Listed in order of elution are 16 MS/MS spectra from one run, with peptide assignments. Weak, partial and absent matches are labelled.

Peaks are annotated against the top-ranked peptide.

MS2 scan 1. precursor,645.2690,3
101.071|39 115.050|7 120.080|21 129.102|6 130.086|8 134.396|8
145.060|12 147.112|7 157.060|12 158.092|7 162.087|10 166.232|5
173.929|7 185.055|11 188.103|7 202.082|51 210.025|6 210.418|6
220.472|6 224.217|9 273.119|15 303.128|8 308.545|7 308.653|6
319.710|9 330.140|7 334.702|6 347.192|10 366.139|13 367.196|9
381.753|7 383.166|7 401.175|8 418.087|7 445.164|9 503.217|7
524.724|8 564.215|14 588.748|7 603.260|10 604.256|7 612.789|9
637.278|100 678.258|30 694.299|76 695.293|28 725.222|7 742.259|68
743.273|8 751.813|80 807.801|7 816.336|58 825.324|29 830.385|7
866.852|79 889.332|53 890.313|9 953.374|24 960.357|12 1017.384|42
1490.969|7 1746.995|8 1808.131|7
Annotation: y6 603.260, y9^2 524.724, y10^2 588.748, y11^2 637.278, y12^2 694.299, y13^2 751.813, y14^2 816.336, y15^2 866.852, b2 202.082, b3 303.128, y1-NH3 158.092, b2-NH3 185.055, int GG 115.050, Q immonium 101.071
Top candidate: SNTEDNPQC(+57.02)ERPGC(+57.02)GGR
Chance of being right: 98%
Measured neutral mass: 1932.785 Da
Stretches of unproven order: S1-N2, C9-R11, P12-R17

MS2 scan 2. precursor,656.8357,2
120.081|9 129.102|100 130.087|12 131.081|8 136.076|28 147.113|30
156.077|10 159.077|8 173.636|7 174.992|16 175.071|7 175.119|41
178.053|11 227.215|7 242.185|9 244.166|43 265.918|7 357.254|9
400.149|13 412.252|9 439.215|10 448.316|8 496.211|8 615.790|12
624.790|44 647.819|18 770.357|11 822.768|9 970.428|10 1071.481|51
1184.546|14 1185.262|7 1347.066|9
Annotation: y1 147.113, y3 439.215, y6 770.357, y8 970.428, y9 1071.481, y10 1184.546, b2 242.185, y1-H2O 129.102, y1-NH3 130.087, parent-H2O^2 647.819, Y immonium 136.076
Top candidate: KLTEATTEYEK
Chance of being right: 95%
Measured neutral mass: 1311.657 Da
Stretches of unproven order: E4-A5, T6-E8, Y9-E10

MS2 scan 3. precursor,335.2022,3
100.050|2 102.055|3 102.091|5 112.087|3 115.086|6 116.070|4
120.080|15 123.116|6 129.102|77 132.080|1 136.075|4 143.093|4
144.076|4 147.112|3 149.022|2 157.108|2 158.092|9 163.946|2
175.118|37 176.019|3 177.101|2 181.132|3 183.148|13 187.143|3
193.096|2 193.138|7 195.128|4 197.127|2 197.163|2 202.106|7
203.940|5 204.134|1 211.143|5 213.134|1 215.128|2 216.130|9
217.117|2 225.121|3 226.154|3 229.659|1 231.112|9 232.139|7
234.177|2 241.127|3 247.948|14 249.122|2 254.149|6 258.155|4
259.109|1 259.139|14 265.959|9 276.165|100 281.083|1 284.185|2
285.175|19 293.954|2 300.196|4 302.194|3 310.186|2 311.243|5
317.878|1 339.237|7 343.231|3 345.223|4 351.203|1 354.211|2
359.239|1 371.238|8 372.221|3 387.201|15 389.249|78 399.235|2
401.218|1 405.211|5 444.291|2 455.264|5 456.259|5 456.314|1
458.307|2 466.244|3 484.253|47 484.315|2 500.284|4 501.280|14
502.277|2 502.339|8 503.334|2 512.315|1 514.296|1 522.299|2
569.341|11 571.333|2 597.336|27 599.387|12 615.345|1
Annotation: y1 175.118, y2 276.165, y3 389.249, y3^2 195.128, y5 599.387, y5^2 300.196, b3 405.211, b5 615.345, y1-H2O 157.108, y1-NH3 158.092, y2-H2O 258.155, y2-NH3 259.139, y3-H2O 371.238, y3-NH3 372.221, b2-H2O 259.109, b3-H2O 387.201, b4-H2O 484.253, b5-H2O 597.336, a1 102.055, a2 249.122, int PI-CO 183.148, int PI 211.143, int KP 226.154, int KPI 339.237, R-NH3 immonium 112.087, F immonium 120.080
Top candidate: EFKPIITR
Chance of being right: 85%
Measured neutral mass: 1002.585 Da
Stretches of unproven order: E1-K3, P4-I5

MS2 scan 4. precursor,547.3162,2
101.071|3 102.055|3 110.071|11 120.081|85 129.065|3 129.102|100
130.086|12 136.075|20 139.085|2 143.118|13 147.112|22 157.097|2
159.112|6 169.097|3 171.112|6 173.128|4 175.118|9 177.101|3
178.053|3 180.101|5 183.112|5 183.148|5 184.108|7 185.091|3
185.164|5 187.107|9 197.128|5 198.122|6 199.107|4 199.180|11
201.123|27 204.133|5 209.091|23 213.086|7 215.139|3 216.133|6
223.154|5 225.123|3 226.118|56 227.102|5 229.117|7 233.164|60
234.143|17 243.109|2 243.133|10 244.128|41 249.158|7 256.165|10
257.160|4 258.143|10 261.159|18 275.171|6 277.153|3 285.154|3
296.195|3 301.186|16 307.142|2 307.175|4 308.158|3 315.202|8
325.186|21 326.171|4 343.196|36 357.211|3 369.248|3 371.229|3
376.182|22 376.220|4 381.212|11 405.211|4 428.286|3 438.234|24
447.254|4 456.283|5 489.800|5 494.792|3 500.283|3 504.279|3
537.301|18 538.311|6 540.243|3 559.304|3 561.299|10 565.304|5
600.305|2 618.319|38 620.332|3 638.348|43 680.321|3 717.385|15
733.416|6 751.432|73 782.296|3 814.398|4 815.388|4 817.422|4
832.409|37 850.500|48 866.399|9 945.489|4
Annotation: y1 147.112, y2 234.143, y3 381.212, y4 438.234, y5 537.301, y6 638.348, y7 751.432, y7^2 376.220, y8 850.500, y9^2 489.800, b2 244.128, b3 343.196, b4 456.283, b7^2 357.211, y1-H2O 129.102, y1-NH3 130.086, y6-H2O 620.332, y7-H2O 733.416, b2-H2O 226.118, b2-NH3 227.102, b3-H2O 325.186, b3-NH3 326.171, a2 216.133, a3 315.202, a4 428.286, parent-H2O^2 538.311, int VG 157.097, int TV-CO 173.128, int TV-H2O 183.112, int IT-H2O 197.128, int TV 201.123, int IT 215.139, int TVG 258.143, int ITVG 371.229, int TVGF 405.211, F immonium 120.081
Top candidate: DKVITVGFSK
Chance of being right: 99%
Measured neutral mass: 1092.618 Da
Stretches of unproven order: none

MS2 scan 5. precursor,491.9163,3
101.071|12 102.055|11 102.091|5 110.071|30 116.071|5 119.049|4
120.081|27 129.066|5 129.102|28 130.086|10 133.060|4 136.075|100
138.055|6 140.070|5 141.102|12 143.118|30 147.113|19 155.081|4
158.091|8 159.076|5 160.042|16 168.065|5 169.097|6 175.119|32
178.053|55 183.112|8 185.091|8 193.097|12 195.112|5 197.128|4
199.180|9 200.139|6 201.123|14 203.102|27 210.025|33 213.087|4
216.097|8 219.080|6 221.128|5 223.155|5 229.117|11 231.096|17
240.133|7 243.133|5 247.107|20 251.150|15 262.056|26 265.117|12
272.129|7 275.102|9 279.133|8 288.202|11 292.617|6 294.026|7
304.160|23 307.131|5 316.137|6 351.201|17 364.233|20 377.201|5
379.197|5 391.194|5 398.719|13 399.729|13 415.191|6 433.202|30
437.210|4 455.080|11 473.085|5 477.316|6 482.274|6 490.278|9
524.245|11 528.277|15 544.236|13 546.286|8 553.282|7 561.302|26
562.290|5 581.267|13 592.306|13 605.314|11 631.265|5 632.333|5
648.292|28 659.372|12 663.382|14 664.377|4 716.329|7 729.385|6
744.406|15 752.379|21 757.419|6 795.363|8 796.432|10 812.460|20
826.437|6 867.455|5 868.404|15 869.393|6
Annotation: y1 175.119, y2 304.160, y3 433.202, y5 648.292, b3 364.233, b4 477.316, b6 663.382, b7 826.437, y1-NH3 158.091, y3-H2O 415.191, y4-NH3 544.236, y4-H2O^2 272.129, y5-NH3 631.265, y5-NH3^2 316.137, a2 199.180, int HLEG 437.210, Q immonium 101.071, E immonium 102.055, H immonium 110.071, Y immonium 136.075
Top candidate: ILHLEGYSQEER
Chance of being right: 95%
Measured neutral mass: 1472.727 Da
Stretches of unproven order: I1-H3, E5-G6, S8-Q9

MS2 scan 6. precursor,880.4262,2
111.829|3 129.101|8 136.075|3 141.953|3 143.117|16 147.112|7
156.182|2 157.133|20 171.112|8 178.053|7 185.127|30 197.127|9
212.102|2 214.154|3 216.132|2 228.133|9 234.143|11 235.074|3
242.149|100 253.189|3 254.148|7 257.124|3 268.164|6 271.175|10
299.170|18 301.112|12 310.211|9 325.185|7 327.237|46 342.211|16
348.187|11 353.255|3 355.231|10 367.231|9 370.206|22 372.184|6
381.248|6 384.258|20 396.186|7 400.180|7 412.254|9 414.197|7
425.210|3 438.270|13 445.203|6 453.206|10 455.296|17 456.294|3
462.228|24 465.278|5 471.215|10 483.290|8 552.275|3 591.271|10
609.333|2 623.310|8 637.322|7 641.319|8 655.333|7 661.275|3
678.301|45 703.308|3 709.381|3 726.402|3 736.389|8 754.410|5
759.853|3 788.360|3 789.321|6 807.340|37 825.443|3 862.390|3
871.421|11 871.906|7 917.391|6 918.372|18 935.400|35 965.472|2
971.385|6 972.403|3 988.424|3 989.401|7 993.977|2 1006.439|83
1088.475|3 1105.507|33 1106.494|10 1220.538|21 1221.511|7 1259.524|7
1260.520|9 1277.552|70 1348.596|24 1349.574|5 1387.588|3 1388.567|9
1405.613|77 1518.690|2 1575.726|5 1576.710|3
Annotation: y1 147.112, y2 234.143, y3 348.187, y4 462.228, y5 591.271, y6 678.301, y7 807.340, y8 935.400, y9 1006.439, y10 1105.507, y11 1220.538, y12 1277.552, y13 1348.596, y14 1405.613, y14^2 703.308, y15 1518.690, y15^2 759.853, y16 1575.726, y16^2 788.360, b2 185.127, b3 242.149, b4 355.231, b5 412.254, b6 483.290, b8 655.333, b9 754.410, b10 825.443, y1-H2O 129.101, y2-H2O 216.132, y4-NH3 445.203, y6-NH3 661.275, y8-H2O 917.391, y8-NH3 918.372, y9-H2O 988.424, y9-NH3 989.401, y10-NH3 1088.475, y12-NH3 1260.520, y14-H2O 1387.588, y14-NH3 1388.567, b6-H2O 465.278, b8-H2O 637.322, b9-H2O 736.389, a2 157.133, a3 214.154, a4 327.237, a5 384.258, a6 455.296, parent-H2O^2 871.421, parent-NH3^2 871.906, int GL-CO 143.117, int GL 171.112, int GLG 228.133, int VAQ 299.170, int GAGD 301.112, int DVAQ 414.197
Top candidate: LAGLGAGDVAQESENNSK
Chance of being right: 99%
Measured neutral mass: 1758.838 Da
Stretches of unproven order: L1-A2

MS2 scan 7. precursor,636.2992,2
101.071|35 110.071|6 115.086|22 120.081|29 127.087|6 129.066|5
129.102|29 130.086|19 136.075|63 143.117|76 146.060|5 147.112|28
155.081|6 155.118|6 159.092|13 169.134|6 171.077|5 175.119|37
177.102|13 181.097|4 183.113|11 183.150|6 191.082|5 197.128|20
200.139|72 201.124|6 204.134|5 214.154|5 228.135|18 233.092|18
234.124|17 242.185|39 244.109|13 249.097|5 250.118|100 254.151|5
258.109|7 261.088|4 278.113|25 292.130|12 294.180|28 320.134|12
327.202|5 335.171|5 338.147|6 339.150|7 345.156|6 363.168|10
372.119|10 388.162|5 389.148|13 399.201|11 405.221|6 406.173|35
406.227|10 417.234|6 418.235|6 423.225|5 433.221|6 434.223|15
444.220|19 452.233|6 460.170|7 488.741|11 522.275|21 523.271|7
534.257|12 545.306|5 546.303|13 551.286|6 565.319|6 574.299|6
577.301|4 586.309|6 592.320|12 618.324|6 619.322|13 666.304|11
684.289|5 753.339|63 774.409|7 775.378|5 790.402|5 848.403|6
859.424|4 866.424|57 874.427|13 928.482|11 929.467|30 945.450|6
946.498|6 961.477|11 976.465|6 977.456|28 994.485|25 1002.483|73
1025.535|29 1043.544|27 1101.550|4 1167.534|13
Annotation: y1 147.112, y2 294.180, y3 423.225, y4 551.286, y5 666.304, y6 753.339, y7 866.424, y8 994.485, b2 278.113, b3 406.173, y1-H2O 129.102, y1-NH3 130.086, y4-NH3 534.257, y7-H2O 848.403, y8-H2O 976.465, y8-NH3 977.456, y8-H2O^2 488.741, b2-NH3 261.088, b3-H2O 388.162, b3-NH3 389.148, a2 250.118, int SDQE 460.170, Q immonium 101.071, F immonium 120.081, Y immonium 136.075
Top candidate: NYQISDQEFK
Chance of being right: 99%
Measured neutral mass: 1270.584 Da
Stretches of unproven order: N1-Y2

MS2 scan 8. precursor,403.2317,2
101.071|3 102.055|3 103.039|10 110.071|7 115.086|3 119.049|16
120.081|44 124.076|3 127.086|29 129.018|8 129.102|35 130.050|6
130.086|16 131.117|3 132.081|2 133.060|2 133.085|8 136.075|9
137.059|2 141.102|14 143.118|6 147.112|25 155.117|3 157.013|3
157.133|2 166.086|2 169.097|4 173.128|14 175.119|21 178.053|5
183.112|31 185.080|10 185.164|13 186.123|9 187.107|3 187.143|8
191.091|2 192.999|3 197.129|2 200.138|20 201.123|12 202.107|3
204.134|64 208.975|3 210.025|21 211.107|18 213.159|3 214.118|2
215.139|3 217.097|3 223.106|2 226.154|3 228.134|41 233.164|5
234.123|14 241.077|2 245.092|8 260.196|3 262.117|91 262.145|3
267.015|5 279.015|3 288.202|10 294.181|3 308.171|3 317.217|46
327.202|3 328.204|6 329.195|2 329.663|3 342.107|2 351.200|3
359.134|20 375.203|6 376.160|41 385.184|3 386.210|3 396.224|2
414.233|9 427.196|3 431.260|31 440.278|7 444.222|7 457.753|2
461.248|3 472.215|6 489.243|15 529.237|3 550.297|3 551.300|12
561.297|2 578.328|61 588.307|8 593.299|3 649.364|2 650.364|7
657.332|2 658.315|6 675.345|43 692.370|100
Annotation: y1 147.112, y2 204.134, y3 317.217, y4 431.260, y5 578.328, y6 692.370, b2 228.134, b3 375.203, b4 489.243, y1-H2O 129.102, y1-NH3 130.086, y2-H2O 186.123, y2-NH3 187.107, y4-NH3 414.233, y5-NH3 561.297, y6-NH3 675.345, b2-NH3 211.107, b4-NH3 472.215, a2 200.138, a4 461.248, int NF-CO 234.123, int NF 262.117, int NFN 376.160, F immonium 120.081
Top candidate: INFNIGK
Chance of being right: 98%
Measured neutral mass: 804.449 Da
Stretches of unproven order: none

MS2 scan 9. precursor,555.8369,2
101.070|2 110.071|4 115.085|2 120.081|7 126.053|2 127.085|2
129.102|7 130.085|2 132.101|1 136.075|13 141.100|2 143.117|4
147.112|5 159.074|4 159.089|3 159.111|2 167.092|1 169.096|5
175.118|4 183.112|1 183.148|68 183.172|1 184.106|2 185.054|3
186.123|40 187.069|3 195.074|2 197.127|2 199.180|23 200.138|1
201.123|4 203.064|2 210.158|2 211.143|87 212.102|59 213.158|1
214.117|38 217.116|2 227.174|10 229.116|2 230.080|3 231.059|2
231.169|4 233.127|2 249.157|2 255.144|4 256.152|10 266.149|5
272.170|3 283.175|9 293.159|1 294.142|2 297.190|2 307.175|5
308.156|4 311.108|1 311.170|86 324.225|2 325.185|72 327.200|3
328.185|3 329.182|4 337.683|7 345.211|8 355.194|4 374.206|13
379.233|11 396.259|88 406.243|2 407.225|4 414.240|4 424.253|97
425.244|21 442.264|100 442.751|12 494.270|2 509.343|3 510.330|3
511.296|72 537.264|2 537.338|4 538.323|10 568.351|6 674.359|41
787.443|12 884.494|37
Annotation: y1 175.118, y2 272.170, y4 414.240, y5 511.296, y5^2 256.152, y6 674.359, y6^2 337.683, y7 787.443, y8 884.494, y8^2 442.751, b2 227.174, b3 324.225, y2-NH3 255.144, y5-NH3 494.270, a2 199.180, int PLY 374.206, Y immonium 136.075
Top candidate: ILPLYPAAPR
Chance of being right: 98%
Measured neutral mass: 1109.659 Da
Stretches of unproven order: none

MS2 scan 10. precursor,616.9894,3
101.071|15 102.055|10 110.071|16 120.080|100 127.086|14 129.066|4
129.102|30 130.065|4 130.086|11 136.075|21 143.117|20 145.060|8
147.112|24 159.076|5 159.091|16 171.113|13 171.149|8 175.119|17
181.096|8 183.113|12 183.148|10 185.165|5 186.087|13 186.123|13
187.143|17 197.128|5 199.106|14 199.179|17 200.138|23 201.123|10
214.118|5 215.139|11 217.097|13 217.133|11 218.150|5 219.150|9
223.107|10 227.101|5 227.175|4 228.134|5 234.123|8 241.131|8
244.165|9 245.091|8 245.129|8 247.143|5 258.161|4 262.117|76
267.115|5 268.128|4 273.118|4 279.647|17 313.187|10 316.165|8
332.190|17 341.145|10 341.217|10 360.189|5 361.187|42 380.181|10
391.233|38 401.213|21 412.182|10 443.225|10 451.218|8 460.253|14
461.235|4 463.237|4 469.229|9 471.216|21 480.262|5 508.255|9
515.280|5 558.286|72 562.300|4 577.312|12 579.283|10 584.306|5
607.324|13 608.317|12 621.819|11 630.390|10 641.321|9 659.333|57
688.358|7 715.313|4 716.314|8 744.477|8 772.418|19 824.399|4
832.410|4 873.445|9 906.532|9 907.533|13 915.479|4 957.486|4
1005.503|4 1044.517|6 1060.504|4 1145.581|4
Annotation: y1 147.112, y2 218.150, y3 332.190, y4 461.235, y5 558.286, y5^2 279.647, y6 659.333, y7 772.418, y9 957.486, y10 1044.517, y11 1145.581, y12^2 621.819, b2 262.117, b3 361.187, b4 460.253, b5 607.324, y1-H2O 129.102, y1-NH3 130.086, y2-H2O 200.138, y2-NH3 201.123, y6-H2O 641.321, b2-NH3 245.091, b4-NH3 443.225, b10-NH3 1060.504, a2 234.123, int SG 145.060, int PT-CO 171.113, int PT-H2O 181.096, int GQ 186.087, int NV-CO 186.123, int IT-CO 187.143, int IT-H2O 197.128, int PT 199.106, int NV 214.118, int IT 215.139, int FP-CO 217.133, int VF-CO 219.150, int PE 227.101, int FP 245.129, int VF 247.143, int SGQ 273.118, int NVV 313.187, int PEN 341.145, int PENA 412.182, int PTSGQ 471.216, int PTSGQI 584.306, Q immonium 101.071, E immonium 102.055, F immonium 120.080
Top candidate: FNVVFPTSGQITPENAK
Chance of being right: 99%
Measured neutral mass: 1847.946 Da
Stretches of unproven order: F1-N2, G9-Q10

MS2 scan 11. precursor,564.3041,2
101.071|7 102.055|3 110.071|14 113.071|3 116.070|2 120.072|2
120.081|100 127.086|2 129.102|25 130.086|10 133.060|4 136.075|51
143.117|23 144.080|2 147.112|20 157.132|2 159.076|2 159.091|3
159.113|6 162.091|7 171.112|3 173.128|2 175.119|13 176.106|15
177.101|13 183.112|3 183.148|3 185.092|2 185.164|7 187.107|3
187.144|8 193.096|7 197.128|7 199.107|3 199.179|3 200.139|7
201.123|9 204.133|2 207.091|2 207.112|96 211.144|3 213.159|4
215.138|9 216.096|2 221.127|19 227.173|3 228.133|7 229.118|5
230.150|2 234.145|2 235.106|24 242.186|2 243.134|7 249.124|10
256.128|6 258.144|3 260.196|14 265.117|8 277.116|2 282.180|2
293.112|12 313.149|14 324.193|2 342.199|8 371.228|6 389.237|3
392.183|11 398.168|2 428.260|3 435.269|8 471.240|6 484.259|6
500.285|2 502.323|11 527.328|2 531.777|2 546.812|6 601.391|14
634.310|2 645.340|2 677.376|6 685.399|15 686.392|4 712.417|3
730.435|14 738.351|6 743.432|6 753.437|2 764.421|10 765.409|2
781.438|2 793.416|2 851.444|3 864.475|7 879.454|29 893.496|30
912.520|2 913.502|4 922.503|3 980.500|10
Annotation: y1 147.112, y2 260.196, y3 389.237, y4 502.323, y5 601.391, y6 730.435, y7 893.496, b2 235.106, b3 398.168, y1-H2O 129.102, y1-NH3 130.086, y2-H2O 242.186, y3-H2O 371.228, y6-H2O 712.417, a2 207.112, int VL-CO 185.164, int EV-CO 201.123, int VL 213.159, int LE-CO 215.138, int EV 229.118, int LE 243.134, int YE-CO 265.117, int YE 293.112, int EVL-H2O 324.193, int EVL 342.199, int YEV 392.183, int EVLE 471.240, E immonium 102.055, F immonium 120.081, Y immonium 136.075
Top candidate: SFYEVLEIK
Chance of being right: 98%
Measured neutral mass: 1126.594 Da
Stretches of unproven order: S1-F2

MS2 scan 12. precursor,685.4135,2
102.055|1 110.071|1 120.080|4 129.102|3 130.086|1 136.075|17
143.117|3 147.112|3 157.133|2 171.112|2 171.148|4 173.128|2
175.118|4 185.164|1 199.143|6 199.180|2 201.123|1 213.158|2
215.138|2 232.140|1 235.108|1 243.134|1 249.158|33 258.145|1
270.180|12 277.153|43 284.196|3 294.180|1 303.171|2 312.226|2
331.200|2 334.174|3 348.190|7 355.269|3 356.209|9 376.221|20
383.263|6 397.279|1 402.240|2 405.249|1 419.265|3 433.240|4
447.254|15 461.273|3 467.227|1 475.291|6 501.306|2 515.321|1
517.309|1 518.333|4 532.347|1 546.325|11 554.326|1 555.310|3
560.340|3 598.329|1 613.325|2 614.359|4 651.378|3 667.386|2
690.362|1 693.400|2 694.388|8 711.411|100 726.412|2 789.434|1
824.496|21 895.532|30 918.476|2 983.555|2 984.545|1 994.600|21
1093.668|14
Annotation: y1 175.118, y2 232.140, y5 517.309, y6 614.359, y7 711.411, y7^2 356.209, y8 824.496, y9 895.532, y10 994.600, y11 1093.668, b2 277.153, b3 376.221, b4 475.291, b5 546.325, y7-H2O 693.400, y7-NH3 694.388, a2 249.158, a5 518.333, int VA-CO 143.117, int VA 171.112, int VV-CO 171.148, int IV-CO 185.164, int VV 199.143, int IV 213.158, int TL 215.138, int VVA 270.180, int VAI 284.196, int IVV 312.226, int IVVA 383.263, Y immonium 136.075
Top candidate: YIVVAIPPTLAGR
Chance of being right: 99%
Measured neutral mass: 1368.812 Da
Stretches of unproven order: Y1-I2, T9-A11

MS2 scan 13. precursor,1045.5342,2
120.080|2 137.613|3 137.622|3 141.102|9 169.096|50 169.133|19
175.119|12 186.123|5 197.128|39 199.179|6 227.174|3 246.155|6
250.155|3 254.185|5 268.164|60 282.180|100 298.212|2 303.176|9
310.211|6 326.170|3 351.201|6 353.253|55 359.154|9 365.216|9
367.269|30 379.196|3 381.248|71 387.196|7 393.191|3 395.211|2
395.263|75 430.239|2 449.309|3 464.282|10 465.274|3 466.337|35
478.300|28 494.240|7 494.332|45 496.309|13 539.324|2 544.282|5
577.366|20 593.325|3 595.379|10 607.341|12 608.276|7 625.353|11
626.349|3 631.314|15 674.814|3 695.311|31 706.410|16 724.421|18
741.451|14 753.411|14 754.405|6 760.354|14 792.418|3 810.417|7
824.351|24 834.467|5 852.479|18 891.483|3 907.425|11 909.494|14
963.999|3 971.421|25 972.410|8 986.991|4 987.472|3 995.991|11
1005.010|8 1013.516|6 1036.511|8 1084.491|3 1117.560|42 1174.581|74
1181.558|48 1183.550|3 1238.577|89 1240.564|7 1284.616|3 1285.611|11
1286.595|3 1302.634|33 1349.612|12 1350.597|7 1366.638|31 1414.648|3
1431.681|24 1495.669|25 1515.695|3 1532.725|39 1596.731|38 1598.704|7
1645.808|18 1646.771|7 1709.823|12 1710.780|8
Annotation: y1 175.119, y2 246.155, y3 393.191, y4 494.240, y5 608.276, y6 695.311, y7 824.351, y8 971.421, y10 1181.558, y11 1238.577, y12 1366.638, y13 1495.669, y14 1596.731, y15 1709.823, y18^2 995.991, b2 197.128, b3 268.164, b4 381.248, b5 494.332, b6 595.379, b7 724.421, b8 852.479, b9 909.494, y4-CH4SO 430.239, y5-CH4SO 544.282, y6-CH4SO 631.314, y7-CH4SO 760.354, y8-CH4SO 907.425, y10-CH4SO 1117.560, y11-CH4SO 1174.581, y12-CH4SO 1302.634, y12-NH3 1349.612, y12-H2O^2 674.814, y13-CH4SO 1431.681, y14-CH4SO 1532.725, y15-CH4SO 1645.808, y18-CH4SO^2 963.999, y18-H2O^2 986.991, y18-NH3^2 987.472, b3-H2O 250.155, b6-H2O 577.366, b7-H2O 706.410, b8-H2O 834.467, b9-H2O 891.483, a2 169.133, a4 353.253, a5 466.337, int PA-CO 141.102, int PA 169.096, int LL-CO 199.179, int LL 227.174, int PAL 282.180, int ALL 298.212, int TEQ 359.154, int PALL 395.263, int PALLT 496.309, int PALLTE 625.353, F immonium 120.080
Top candidate: VPALLTEQGPLFESNTM(+15.99)AR
Chance of being right: 99%
Measured neutral mass: 2089.054 Da
Stretches of unproven order: P10-L11

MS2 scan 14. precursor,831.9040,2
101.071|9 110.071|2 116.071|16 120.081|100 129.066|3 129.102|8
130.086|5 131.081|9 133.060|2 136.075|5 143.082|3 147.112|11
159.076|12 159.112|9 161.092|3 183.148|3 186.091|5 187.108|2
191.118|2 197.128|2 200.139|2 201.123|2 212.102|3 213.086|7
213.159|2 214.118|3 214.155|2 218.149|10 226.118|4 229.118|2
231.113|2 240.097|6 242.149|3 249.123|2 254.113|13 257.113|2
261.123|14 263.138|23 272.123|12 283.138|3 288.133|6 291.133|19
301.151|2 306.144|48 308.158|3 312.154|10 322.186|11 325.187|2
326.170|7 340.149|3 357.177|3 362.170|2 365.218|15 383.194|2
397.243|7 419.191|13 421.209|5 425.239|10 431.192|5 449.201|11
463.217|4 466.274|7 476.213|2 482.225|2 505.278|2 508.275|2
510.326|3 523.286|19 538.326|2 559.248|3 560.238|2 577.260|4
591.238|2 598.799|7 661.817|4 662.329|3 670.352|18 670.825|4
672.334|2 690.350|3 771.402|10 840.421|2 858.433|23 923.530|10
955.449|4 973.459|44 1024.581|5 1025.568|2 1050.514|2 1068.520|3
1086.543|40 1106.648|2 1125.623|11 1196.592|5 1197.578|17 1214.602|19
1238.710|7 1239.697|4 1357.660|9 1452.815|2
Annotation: none
Top candidate: no peptide assigned
Measured neutral mass: 1661.793 Da

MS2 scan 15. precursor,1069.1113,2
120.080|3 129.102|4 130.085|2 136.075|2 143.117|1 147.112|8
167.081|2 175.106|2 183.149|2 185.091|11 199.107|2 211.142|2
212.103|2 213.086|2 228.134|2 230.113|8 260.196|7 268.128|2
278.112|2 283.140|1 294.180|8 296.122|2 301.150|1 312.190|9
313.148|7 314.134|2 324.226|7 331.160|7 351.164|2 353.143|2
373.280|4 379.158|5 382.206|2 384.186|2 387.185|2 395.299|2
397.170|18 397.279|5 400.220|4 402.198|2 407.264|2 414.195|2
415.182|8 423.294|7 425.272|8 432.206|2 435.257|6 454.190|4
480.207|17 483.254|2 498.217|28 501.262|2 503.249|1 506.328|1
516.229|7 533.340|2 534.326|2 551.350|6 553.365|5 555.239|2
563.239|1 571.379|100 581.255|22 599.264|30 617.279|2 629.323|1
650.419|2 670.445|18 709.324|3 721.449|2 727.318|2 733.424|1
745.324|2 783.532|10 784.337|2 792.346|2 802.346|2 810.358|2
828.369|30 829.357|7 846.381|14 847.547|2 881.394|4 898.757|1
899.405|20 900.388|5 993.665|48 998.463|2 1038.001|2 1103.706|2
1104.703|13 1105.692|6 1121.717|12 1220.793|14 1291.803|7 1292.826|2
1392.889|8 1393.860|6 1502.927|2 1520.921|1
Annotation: y1 147.112, y2 260.196, y3 373.280, y5 571.379, y6 670.445, y7 783.532, y9 993.665, y10 1121.717, y11 1220.793, y13 1392.889, y14 1520.921, b2 213.086, b3 314.134, b4 415.182, b5 516.229, b6 617.279, b8 846.381, y1-H2O 129.102, y1-NH3 130.085, y5-H2O 553.365, y10-H2O 1103.706, y10-NH3 1104.703, y14-H2O 1502.927, b3-H2O 296.122, b4-H2O 397.170, b5-H2O 498.217, b6-H2O 599.264, b7-H2O 727.318, b8-H2O 828.369, b8-NH3 829.357, b9-H2O 899.405, b9-NH3 900.388, b10-H2O 998.463, a2 185.091, a4 387.185, int PI-CO 183.149, int PT 199.107, int PI 211.142, int TQ-H2O 212.103, int VQ 228.134, int TQ 230.113, int QTA-H2O 283.140, int PTI-H2O 294.180, int QTA 301.150, int PTI 312.190, int TTQ-H2O 313.148, int PIL 324.226, int TTQ 331.160, int QTAV 400.220, int TQTA 402.198, int PILV 423.294, int PTII 425.272, int TTTQ 432.206
Top candidate: (-17.03)-QTTTTTQTAVQPILVPTIIK
Chance of being right: 99%
Measured neutral mass: 2136.208 Da
Stretches of unproven order: Q1-T2, P12-I13, P16-T17

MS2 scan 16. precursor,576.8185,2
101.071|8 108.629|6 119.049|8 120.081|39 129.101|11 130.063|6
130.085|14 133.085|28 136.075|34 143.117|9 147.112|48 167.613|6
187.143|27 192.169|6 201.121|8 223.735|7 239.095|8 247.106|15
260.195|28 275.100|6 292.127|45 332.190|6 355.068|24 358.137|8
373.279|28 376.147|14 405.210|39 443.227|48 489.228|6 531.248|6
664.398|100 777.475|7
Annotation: y1 147.112, y2 260.195, y3 373.279, y5 664.398, y6 777.475, b2 275.100, b3 376.147, b4 489.228, y1-H2O 129.101, y1-NH3 130.085, b3-H2O 358.137, a2 247.106, int YQ 292.127, int IYQ 405.210, Q immonium 101.071, Y immonium 136.075
Top candidate: (-17.03)-QYTIYQLLK
Chance of being right: 95%
Measured neutral mass: 1151.622 Da
Stretches of unproven order: Q1-Y2, Y5-Q6

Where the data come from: Species listed for the study: Dictyostelium discoideum and Salmonella enterica subsp. enterica serovar Typhimurium str. 14028S. Cleavage enzyme: trypsin. The fragmentation method was HCD, and the measurements were made on Q Exactive.